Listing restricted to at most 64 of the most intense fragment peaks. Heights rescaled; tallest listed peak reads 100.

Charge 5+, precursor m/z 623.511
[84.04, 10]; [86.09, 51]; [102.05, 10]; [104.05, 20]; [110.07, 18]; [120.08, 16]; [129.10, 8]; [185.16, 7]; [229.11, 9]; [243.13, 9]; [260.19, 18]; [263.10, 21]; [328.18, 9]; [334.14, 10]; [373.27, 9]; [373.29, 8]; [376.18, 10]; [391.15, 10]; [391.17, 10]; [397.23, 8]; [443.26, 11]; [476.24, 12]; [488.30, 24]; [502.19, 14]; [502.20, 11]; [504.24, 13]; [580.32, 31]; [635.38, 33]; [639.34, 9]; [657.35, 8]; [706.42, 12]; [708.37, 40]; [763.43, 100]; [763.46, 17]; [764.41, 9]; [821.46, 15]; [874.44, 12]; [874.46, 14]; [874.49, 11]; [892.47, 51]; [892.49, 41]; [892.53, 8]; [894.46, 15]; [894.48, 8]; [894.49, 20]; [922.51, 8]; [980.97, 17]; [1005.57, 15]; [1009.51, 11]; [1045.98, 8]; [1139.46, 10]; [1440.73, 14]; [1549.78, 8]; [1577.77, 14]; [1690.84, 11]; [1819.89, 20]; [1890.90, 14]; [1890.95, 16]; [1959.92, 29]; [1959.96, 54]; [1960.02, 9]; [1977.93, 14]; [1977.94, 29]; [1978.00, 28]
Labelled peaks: {"immonium M": 104.05, "immonium H": 110.07, "y(3)": 373.29, "b(5)": 443.26, "y(4)": 488.30, "b(6)": 580.32, "y(5)": 635.38, "y(6)": 706.42, "b(7)": 708.37, "y(7)": 763.43, "b(8)": 821.46, "y(8)-18": 874.46, "y(8)": 892.47, "b(9)": 922.51, "b(19)-17(2+)": 980.97, "y(9)": 1005.57, "y(19)(2+)": 1045.98, "b(15)": 1577.77, "b(16)": 1690.84, "b(17)": 1819.89, "b(18)": 1890.90, "b(19)-18": 1959.92, "b(19)": 1977.94}
Sequence: KGVSAHQITTGEAC[Carbamidomethyl]HLEASMIEGAFDLLK [0.99]
Protein: Hydrogenase/urease maturation factor HypB (hypB, O25560) | Residues whose order the peaks leave open: K1-A5, G11-H15, L27-K29

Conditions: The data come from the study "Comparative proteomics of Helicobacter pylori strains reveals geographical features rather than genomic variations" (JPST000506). Sample conditions: organism: Helicobacter pylori. The protease used was trypsin.